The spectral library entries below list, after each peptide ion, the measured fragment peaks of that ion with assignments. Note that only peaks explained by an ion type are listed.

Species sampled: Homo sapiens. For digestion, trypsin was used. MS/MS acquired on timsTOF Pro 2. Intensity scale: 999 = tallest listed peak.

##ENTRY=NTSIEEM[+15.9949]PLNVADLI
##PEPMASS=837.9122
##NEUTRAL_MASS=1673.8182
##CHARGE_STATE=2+
Peak         m/z (Th)     Relative     annotation
1            398.199      268          b4-H2O+
2            545.255      137          b5+
3            610.313      534          int(PLNVAD)
4            674.297      368          b6+
5            821.329      767          b7+
6            937.538      139          y9-CH4SO+
7            1013.455     166          b9-H2O+
8            1031.466     144          b9+
9            1145.512     196          b10+
10           1244.588     999          b11+
11           1315.613     215          b12+
12           1430.642     682          b13+
ID confidence: almost certain